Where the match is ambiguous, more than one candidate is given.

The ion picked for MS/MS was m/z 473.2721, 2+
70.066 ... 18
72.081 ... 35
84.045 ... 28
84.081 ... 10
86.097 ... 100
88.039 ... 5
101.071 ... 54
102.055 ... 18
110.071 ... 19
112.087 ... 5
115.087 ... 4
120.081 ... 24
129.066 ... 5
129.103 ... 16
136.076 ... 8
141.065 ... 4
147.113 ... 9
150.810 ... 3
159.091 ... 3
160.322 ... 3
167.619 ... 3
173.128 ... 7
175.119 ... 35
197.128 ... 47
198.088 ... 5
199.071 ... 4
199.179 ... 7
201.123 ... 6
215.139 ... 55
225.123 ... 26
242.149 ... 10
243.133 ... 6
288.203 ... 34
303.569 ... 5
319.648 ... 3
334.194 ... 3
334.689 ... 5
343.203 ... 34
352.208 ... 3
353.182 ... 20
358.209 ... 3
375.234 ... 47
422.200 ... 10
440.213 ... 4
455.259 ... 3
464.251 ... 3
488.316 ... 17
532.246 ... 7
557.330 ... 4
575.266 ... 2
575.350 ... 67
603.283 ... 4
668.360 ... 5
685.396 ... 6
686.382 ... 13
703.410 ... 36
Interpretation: ELQSLSLR (confidence 0.99)
Molecular formula: C40H72N12O14
Calculated monoisotopic mass: 944.5291 Da
Explained intensity: 65%
Cleavages seen: 6 of 7
Protein: Distal membrane-arm assembly complex protein 2 (DMAC2, A6QNS9)
Position in protein: 149-156
Protein's organism: Bos taurus
Precursor neutral mass: 944.530 Da
Residues the ladder does not order: E1-L2
Identified fragments: L/I immonium 86.10; y5 575.35; a2 215.14; Q immonium 101.07; y3 375.23; y6 703.41; y1 175.12; y2 288.20; E-H2O immonium 84.05; b2-H2O 225.12; b3-H2O 353.18; a1 102.06; y4 488.32; y6-NH3 686.38; int LQ 242.15; int SL-CO 173.13; y6-H2O 685.40; b2 243.13; int SL 201.12; R-NH3 immonium 112.09; b4-H2O 440.21; y3-NH3 358.21; y6++ 352.21

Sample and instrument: Sample organism: Bos taurus. Recorded for this sample: strain: German Holstein; material: kidney cortex and medulla; medium: total mixed ration, 15% crude protein. Digestion was done with trypsin. Acquisition instrument: Q Exactive HF.